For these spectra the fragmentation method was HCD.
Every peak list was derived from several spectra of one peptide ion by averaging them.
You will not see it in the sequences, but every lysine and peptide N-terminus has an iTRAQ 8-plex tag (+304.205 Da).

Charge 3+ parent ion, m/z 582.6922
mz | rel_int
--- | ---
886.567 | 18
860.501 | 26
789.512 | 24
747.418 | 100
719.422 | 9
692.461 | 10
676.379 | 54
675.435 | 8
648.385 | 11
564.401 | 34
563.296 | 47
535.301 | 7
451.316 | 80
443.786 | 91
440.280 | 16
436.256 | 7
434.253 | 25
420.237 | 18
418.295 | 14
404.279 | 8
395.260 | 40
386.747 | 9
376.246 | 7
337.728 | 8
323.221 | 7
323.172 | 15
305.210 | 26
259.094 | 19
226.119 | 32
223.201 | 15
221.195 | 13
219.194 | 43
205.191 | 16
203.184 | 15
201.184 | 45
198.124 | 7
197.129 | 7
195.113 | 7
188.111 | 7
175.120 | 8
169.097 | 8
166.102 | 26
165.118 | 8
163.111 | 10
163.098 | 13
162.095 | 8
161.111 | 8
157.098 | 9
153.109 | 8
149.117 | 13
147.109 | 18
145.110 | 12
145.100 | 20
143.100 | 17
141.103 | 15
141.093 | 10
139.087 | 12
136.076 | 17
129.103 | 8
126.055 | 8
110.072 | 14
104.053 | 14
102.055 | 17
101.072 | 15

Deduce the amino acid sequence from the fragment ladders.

The neutral mass of the precursor (m/z 582.6922, 3+) is 1745.055 Da.

y-ion series, C-terminus onward, starting at 19.018 (water plus a proton):
y1 451.316: +432.298 = K(+304.21)
y2 564.401: +113.085 = L/I
y3 692.461: +128.060 = Q
y4 789.512: +97.051 = P
y5 886.567: +97.055 = P
Step from the final y ion to the whole peptide (MH+): 859.50 = unidentified residues

Start at 1.007 (a proton) and follow the b series from the N-terminus:
b1 434.253: +433.246 = E with the terminal +304.21
b2 563.296: +129.043 = E
b3 676.379: +113.083 = L/I
b4 747.418: +71.039 = A
b5 860.501: +113.083 = L/I

The matched sequence, EELAIPPQIK, has a theoretical mass of 1745.055 Da. The steps do not tell L from I, so the letters chosen there are not shown by the ladders.

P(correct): 0.99
Assignments:
747.418  b4
443.786  y5++
451.316  y1
676.379  b3
563.296  b2
395.260  y4++
564.401  y2
226.119  internal-PQ
860.501  b5
305.210  tag ion
434.253  b1
789.512  y4
886.567  y5
102.055  imm. E
323.172  internal-PPQ
101.072  imm. Q
648.385  a3
692.461  y3
719.422  a4
386.747  y4-NH3++
675.435  y3-NH3
535.301  a2
195.113  internal-PP
436.256  internal-IPPQ
198.124  internal-PQ-CO